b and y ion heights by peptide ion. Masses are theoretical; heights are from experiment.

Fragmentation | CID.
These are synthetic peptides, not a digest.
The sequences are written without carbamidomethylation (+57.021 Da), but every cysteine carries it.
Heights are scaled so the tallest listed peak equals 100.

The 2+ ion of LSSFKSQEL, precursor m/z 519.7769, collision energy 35
{201.123, 26} b2
{261.145, 10} y2
{376.203, 1} y6^2
{389.203, 10} y3
{389.708, 4} b7^2
{419.719, 15} y7^2
{435.224, 5} b4
{454.230, 60} b8^2
{463.235, 10} y8^2
{476.235, 12} y4
{563.319, 11} b5
{604.330, 26} y5
{650.351, 7} b6
{751.398, 19} y6
{778.409, 26} b7
{838.430, 100} y7
{907.452, 38} b8
{925.463, 18} y8

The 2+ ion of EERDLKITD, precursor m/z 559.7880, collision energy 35
{235.092, 22} y2
{259.092, 2} b2
{322.156, 1} b5^2
{348.177, 6} y3
{352.695, 1} y6^2
{386.203, 4} b6^2
{415.194, 9} b3
{430.745, 13} y7^2
{442.745, 45} b7^2
{476.271, 10} y4
{493.269, 100} b8^2
{495.267, 36} y8^2
{530.221, 31} b4
{589.356, 18} y5
{643.305, 10} b5
{704.383, 2} y6
{771.400, 43} b6
{884.484, 36} b7
{985.531, 1} b8

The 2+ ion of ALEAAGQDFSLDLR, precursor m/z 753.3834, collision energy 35
{288.203, 22} y2
{314.171, 8} b3
{385.208, 9} b4
{403.230, 20} y3
{456.245, 20} b5
{513.267, 7} b6
{516.314, 13} y4
{561.283, 1} y10^2
{596.801, 7} y11^2
{603.346, 29} y5
{641.325, 12} b7
{661.323, 28} y12^2
{717.865, 3} y13^2
{865.441, 34} y7
{903.421, 15} b9
{990.453, 8} b10
{993.500, 19} y8
{1050.521, 100} y9
{1103.537, 15} b11
{1121.559, 35} y10
{1192.596, 24} y11
{1218.564, 15} b12
{1321.638, 3} y12
{1331.648, 5} b13

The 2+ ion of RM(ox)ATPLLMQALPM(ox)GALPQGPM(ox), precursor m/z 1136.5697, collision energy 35
{320.127, 1} y3
{476.229, 4} b4
{545.239, 57} y5
{658.323, 10} y6
{670.365, 2} b12^2
{686.365, 4} b6
{743.883, 1} b13^2
{786.381, 4} y8
{799.449, 7} b7
{807.912, 1} b15^2
{864.454, 4} b16^2
{912.980, 1} b17^2
{930.490, 9} b8
{933.417, 1} y9
{977.010, 12} b18^2
{1005.520, 13} b19^2
{1030.470, 77} y10
{1054.047, 7} b20^2
{1058.549, 5} b9
{1143.554, 1} y11
{1214.591, 2} y12
{1242.670, 100} b11
{1339.723, 1} b12
{1342.649, 4} y13
{1473.690, 6} y14
{1486.758, 6} b13
{1543.779, 2} b14
{1586.774, 4} y15
{1614.816, 11} b15
{1699.858, 1} y16
{1727.901, 73} b16
{1796.911, 5} y17
{1953.012, 5} b18

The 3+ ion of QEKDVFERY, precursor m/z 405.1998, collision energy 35
{182.081, 8} y1
{307.650, 75} y4^2
{338.182, 8} y2
{374.187, 17} b6^2
{467.225, 100} y3
{478.745, 8} y7^2
{614.293, 42} y4